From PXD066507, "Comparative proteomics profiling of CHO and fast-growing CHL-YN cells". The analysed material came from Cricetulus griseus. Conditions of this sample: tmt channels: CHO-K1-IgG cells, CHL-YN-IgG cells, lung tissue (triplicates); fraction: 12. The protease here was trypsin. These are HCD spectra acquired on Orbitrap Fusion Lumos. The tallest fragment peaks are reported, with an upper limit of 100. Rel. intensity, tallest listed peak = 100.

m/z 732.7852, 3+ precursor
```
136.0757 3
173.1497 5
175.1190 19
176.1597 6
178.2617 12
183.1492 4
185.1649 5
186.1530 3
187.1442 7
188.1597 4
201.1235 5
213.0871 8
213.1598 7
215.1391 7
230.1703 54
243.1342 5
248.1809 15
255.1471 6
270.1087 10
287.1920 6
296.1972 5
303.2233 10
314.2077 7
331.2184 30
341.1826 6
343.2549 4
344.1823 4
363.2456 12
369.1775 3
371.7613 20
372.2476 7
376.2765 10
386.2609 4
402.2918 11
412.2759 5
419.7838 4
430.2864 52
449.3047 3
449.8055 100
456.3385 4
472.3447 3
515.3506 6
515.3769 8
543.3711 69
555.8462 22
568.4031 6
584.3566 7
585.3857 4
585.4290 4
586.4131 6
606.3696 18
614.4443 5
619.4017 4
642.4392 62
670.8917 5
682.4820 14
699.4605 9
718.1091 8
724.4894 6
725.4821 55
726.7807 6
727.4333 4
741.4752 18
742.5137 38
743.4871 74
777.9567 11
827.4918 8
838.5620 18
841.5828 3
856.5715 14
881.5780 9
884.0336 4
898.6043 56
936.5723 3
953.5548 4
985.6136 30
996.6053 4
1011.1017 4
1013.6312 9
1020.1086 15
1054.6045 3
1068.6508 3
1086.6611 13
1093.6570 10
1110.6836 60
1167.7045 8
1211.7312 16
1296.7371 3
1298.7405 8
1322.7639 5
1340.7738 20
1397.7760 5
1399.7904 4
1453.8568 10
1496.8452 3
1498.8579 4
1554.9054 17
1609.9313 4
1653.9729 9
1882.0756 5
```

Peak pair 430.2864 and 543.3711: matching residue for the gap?
The distance between the peaks is 113.0847, which fits the residue mass of leucine or isoleucine (L/I), 113.0841.

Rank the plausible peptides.
[TMT6plex]-TVIVTIETPDGVPIK[TMT6plex]R (confidence 0.99)

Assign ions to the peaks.
y1 175.1190; int(VI-CO) 185.1649; int(TI-CO) 187.1442; int(VT) 201.1235; int(PD) 213.0871; int(VI) 213.1598; int(TI) 215.1391; intact tag 230.1703; int(IE) 243.1342; int(PDG) 270.1087; int(IVT-H2O) 296.1972; a1 303.2233; int(IVT) 314.2077; b1 331.2184; int(TIE) 344.1823; y4-NH3^2 363.2456; int(PDGV) 369.1775; y4^2 371.7613; a2 402.2918; b2-H2O 412.2759; b2 430.2864; y6^2 449.8055; y2-NH3 515.3506; a3 515.3769; b3 543.3711; y8^2 555.8462; int(PIK[TMT6plex]) 568.4031; y9^2 606.3696; a4 614.4443; b4 642.4392; y10^2 670.8917; b5-H2O 725.4821; parent-H2O^3 726.7807; y11^2 727.4333; y4 742.5137; b5 743.4871; y12^2 777.9567; y13^2 827.4918; b6-H2O 838.5620; y5 841.5828; b6 856.5715; y6-NH3 881.5780; y14^2 884.0336; y6 898.6043; b7 985.6136; y7-NH3 996.6053; y7 1013.6312; b8-H2O 1068.6508; b8 1086.6611; y8-NH3 1093.6570; y8 1110.6836; y9 1211.7312; b10 1298.7405; y10-H2O 1322.7639; y10 1340.7738; y11 1453.8568; y12 1554.9054; y13 1653.9729

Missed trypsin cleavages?
1 in total, after K15.

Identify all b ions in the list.
b1, b2, b3, b4, b5, b6, b7, b8 and b10.